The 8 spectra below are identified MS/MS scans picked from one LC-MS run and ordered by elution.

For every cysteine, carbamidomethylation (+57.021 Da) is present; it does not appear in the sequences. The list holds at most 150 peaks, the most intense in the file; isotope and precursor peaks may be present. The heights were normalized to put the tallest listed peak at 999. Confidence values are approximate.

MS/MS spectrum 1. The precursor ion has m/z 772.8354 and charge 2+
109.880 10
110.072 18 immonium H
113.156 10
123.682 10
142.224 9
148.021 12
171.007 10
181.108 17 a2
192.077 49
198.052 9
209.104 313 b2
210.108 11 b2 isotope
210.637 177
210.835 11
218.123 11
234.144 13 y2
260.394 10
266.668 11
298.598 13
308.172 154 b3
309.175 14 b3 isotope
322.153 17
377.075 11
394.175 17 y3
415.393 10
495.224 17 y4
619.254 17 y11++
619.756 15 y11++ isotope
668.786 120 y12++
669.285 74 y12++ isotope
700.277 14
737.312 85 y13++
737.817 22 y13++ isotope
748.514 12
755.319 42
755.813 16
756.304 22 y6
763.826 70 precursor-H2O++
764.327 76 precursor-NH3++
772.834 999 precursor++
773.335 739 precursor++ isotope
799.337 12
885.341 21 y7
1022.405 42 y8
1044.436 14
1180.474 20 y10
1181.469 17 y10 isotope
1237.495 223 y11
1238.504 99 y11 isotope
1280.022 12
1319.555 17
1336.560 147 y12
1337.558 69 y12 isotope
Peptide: AHVGGTHECTTCSK
Estimated probability: 99%
Modifications: only the fixed ones

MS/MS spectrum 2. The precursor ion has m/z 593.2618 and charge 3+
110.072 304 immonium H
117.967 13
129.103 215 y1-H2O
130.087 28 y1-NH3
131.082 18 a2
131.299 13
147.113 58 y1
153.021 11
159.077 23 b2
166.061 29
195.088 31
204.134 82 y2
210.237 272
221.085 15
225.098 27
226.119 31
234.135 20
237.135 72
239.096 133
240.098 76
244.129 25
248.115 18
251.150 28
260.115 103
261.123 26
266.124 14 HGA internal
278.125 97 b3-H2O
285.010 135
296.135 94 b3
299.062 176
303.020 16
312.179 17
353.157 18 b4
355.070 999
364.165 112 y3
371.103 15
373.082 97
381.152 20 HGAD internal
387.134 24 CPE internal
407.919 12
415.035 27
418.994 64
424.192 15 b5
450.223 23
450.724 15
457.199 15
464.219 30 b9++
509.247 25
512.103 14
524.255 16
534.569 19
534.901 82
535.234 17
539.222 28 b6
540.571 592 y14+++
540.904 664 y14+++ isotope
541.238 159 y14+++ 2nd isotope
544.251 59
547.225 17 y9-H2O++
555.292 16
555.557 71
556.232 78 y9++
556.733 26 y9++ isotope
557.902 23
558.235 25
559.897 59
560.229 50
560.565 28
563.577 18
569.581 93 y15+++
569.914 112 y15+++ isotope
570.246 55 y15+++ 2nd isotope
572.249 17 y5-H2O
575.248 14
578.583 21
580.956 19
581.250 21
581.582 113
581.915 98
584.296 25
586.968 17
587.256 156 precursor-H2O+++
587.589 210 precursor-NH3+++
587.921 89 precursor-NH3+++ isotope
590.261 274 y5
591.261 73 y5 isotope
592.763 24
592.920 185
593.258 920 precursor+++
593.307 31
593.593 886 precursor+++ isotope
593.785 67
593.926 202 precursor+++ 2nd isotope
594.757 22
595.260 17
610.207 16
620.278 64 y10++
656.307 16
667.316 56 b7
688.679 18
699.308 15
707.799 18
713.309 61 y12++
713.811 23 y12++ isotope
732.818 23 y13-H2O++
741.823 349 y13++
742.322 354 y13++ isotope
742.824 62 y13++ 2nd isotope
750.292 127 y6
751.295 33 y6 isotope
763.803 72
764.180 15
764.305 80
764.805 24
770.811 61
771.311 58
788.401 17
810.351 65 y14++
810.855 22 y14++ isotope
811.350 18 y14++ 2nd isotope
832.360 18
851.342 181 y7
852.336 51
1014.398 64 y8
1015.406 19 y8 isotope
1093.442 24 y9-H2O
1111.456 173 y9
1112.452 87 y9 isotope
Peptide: ASHGADKPYTCPECGK
Estimated probability: 99%
Modifications: only the fixed ones

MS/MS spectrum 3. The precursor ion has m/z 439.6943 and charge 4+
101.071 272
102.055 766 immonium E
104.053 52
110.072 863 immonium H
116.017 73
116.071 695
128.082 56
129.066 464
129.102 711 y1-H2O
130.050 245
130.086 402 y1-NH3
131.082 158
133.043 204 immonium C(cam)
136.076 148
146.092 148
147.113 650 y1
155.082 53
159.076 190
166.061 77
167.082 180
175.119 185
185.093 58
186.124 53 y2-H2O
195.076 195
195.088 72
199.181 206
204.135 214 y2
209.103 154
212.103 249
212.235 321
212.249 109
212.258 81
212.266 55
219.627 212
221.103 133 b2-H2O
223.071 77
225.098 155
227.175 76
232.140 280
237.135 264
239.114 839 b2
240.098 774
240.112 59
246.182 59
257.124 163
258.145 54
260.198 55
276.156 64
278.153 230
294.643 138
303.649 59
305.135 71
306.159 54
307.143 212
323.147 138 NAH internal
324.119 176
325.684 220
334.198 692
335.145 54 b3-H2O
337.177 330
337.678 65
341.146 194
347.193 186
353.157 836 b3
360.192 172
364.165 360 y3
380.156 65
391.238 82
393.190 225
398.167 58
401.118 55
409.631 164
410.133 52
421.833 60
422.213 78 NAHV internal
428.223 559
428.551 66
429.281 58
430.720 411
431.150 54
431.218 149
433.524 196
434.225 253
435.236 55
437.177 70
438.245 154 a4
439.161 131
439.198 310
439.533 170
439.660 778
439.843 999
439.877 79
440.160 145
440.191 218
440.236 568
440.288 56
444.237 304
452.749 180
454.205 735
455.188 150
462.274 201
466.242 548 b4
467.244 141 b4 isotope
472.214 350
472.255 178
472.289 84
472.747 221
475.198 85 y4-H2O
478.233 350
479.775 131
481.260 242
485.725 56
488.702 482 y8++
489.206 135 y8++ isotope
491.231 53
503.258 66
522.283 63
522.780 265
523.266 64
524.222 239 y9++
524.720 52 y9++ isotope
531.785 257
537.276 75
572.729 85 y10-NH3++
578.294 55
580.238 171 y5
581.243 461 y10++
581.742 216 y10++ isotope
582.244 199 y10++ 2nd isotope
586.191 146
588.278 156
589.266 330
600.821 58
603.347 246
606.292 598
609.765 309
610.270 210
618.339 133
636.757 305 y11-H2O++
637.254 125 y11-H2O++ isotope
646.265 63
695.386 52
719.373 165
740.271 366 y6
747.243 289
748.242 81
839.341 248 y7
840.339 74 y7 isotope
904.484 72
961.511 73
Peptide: THNIENAHVCSECGK
Estimated probability: 99%
Modifications: only the fixed ones

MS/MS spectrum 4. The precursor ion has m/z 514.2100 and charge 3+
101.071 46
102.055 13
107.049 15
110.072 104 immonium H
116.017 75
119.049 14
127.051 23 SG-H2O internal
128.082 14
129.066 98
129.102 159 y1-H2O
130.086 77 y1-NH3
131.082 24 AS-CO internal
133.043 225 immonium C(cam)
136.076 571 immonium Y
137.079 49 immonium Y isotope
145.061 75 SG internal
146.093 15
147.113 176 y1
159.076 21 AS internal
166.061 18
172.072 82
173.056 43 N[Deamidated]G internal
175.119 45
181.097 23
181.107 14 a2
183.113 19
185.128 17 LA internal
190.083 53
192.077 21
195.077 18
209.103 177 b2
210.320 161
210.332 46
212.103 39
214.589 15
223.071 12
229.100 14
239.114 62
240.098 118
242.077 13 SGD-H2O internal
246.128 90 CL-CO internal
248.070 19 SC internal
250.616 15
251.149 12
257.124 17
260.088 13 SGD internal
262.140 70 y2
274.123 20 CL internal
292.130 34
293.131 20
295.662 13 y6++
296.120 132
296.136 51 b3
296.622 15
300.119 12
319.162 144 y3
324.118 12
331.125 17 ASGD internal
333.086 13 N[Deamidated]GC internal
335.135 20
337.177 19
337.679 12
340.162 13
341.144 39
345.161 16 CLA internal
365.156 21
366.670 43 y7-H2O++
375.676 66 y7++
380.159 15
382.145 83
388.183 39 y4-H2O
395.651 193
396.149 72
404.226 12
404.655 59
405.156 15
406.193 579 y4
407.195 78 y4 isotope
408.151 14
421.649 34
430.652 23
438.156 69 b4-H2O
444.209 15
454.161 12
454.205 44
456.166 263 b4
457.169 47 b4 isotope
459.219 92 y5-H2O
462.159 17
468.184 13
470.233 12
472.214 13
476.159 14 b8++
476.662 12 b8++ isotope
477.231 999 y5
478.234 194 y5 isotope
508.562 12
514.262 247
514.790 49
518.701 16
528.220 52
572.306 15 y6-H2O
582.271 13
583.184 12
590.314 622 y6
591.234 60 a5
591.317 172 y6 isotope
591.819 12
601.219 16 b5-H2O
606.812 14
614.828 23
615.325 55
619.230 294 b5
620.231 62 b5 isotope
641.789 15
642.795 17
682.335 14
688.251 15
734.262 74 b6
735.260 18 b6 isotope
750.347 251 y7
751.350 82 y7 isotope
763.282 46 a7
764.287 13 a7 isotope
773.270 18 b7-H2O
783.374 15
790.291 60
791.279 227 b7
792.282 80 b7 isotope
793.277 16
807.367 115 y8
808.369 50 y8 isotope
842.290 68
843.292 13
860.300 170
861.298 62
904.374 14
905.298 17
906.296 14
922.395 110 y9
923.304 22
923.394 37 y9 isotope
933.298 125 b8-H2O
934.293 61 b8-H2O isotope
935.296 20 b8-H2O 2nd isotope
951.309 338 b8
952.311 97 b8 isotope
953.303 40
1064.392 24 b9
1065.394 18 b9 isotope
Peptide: AHSCYN[Deamidated]GCLASGDK
Estimated probability: 99%
Modifications: deamidation on N6

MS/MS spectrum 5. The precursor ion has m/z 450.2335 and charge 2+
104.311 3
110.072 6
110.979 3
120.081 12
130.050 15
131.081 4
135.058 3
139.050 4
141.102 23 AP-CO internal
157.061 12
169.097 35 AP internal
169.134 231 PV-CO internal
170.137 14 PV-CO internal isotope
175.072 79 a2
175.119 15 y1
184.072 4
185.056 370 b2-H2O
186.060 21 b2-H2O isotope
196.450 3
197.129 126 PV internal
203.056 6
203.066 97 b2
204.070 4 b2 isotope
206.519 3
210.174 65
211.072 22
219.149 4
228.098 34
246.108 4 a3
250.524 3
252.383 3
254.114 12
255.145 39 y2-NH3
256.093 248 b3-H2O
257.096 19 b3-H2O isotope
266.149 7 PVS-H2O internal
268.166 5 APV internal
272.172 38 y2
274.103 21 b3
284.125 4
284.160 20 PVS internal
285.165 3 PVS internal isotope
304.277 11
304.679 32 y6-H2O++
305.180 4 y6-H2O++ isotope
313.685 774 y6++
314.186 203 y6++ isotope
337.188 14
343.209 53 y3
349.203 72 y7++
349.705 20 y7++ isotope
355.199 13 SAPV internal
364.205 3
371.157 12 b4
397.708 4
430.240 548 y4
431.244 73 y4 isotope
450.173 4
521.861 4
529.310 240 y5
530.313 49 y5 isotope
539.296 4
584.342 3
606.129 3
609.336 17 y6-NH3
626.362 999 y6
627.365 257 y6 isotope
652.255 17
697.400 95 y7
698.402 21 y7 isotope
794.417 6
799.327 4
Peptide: DSAPVSAPR
Estimated probability: 99%
Modifications: none

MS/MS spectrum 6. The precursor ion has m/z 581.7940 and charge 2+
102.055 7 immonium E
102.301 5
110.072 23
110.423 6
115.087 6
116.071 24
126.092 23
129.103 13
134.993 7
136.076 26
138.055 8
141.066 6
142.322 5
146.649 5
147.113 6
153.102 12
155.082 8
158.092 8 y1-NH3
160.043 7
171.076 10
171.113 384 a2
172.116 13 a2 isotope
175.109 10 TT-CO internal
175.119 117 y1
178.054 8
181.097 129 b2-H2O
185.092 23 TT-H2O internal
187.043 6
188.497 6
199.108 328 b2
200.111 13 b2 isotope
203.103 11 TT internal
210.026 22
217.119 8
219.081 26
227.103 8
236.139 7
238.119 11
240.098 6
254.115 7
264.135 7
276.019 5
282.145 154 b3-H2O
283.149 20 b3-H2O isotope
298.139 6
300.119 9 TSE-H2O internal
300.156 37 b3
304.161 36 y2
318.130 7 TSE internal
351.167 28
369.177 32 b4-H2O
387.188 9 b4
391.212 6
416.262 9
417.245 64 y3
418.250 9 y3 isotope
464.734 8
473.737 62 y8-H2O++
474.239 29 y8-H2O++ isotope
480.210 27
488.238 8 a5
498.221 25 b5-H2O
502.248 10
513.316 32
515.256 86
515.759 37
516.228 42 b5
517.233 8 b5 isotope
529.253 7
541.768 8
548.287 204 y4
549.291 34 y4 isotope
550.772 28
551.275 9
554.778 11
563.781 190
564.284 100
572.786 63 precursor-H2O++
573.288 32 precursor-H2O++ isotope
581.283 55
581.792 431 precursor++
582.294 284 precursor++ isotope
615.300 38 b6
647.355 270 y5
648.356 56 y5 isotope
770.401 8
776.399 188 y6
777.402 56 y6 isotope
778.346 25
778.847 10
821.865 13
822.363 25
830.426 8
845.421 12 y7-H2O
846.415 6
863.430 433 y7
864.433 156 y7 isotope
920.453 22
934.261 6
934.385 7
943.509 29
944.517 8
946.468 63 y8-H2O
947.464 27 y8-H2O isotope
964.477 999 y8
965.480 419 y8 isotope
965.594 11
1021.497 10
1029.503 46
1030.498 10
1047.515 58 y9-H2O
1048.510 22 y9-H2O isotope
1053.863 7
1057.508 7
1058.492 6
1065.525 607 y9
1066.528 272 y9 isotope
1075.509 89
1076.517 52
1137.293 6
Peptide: PTTSEVMLER
Estimated probability: 99%
Modifications: none

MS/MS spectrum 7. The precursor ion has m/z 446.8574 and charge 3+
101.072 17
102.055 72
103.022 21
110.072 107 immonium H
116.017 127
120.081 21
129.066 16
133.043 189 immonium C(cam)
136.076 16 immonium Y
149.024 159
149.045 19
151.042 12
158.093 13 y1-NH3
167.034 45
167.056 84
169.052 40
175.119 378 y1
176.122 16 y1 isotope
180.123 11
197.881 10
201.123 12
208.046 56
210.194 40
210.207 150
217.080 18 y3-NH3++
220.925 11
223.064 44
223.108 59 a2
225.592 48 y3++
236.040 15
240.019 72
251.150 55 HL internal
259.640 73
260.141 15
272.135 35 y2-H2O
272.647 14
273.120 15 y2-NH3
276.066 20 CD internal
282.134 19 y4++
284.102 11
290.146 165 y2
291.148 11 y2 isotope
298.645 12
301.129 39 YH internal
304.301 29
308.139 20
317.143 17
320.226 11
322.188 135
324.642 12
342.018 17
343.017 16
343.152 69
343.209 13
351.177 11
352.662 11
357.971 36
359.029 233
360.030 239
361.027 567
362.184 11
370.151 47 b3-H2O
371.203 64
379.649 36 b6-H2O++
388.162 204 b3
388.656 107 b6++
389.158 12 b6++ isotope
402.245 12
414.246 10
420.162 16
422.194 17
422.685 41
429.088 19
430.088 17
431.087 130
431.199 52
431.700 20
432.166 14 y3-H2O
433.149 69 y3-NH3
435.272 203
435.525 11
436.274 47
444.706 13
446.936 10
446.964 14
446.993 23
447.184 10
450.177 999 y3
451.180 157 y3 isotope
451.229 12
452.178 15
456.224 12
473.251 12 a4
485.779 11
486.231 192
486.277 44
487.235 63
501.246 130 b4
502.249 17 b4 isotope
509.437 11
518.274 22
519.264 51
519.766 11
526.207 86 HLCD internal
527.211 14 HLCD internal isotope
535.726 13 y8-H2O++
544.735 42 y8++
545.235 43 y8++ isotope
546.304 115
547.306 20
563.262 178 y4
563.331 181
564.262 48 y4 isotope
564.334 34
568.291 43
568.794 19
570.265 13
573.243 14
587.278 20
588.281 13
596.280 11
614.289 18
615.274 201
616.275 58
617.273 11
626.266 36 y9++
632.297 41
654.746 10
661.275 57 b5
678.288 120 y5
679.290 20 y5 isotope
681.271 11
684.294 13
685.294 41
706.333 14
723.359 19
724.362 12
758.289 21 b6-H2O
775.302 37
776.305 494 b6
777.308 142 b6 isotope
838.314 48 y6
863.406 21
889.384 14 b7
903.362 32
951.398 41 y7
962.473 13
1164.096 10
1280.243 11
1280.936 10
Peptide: SYHLCDLCDR
Estimated probability: 99%
Modifications: only the fixed ones

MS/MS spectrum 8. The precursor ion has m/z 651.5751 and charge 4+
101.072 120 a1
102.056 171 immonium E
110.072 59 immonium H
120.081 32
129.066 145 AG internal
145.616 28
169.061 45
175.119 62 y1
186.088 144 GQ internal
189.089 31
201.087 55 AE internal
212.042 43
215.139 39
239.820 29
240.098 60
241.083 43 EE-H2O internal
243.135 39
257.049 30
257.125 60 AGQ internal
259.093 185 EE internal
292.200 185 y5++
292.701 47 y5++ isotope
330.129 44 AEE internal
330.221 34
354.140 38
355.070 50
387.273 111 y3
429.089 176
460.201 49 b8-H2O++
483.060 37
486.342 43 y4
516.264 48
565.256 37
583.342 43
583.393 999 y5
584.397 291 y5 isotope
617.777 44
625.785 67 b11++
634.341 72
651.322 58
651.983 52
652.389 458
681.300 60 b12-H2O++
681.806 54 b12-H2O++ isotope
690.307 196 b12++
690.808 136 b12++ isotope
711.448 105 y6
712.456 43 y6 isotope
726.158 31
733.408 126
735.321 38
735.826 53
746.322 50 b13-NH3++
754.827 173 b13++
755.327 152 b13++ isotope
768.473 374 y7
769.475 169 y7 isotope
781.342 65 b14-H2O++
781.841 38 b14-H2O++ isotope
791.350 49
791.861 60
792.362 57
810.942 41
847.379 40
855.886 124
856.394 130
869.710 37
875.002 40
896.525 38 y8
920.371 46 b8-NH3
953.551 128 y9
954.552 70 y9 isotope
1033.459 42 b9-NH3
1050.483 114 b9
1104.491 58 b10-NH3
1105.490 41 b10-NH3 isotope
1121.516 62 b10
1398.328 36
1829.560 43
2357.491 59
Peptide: QLAQHDEDLAEEEAAGQGQPVLVR
Estimated probability: 99%
Modifications: none

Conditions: Species: Homo sapiens. Sample conditions: strain: U2OS; material: cells; method: Q Exactive HF; fraction: F1. Digest: trypsin. Spectra were acquired by HCD fragmentation.